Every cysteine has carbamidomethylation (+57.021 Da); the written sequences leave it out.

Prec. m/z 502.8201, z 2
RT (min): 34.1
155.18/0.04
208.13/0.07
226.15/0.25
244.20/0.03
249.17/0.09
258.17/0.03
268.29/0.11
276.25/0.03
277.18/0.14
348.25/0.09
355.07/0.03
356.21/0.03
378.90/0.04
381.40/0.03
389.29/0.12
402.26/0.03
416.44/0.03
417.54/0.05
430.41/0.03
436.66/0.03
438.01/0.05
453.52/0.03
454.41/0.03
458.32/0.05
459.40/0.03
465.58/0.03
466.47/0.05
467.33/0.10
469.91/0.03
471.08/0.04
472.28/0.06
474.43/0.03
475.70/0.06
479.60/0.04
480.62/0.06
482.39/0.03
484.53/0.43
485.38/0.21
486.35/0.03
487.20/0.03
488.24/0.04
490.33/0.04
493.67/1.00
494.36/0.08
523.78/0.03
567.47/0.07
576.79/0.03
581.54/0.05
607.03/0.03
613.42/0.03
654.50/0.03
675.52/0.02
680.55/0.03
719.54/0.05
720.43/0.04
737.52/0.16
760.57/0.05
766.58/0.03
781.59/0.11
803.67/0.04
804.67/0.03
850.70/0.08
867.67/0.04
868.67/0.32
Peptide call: K(+8.01)STIIGEIK(+8.01) (confident, 99%)
Formula: C32[13C]12H81N7[15N]4O14
From protein: Proline dipeptidase (NWMN_1434, A0A0H3KCW8)
Protein positions: 72-80
Organism: Staphylococcus aureus
Measured neutral mass: 1003.626 Da
Order taken from the database: G6-E7
Peak assignments:
- 155.18: y1
- 268.29: y2
- 454.41: y4
- 493.67: precursor-H2O²⁺
- 567.47: y5
- 680.55: y6
- 719.54: b7-H2O
- 737.52: b7
- 781.59: y7
- 850.70: b8
- 868.67: y8

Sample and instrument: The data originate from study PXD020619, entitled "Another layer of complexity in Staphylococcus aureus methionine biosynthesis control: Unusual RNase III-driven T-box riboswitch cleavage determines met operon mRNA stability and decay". The sample comes from Staphylococcus aureus subsp. aureus str. Newman. Proteins were subjected to digestion with trypsin. Tandem mass spectra were obtained by CID. Expect fragment mass errors of up to 0.5 m/z.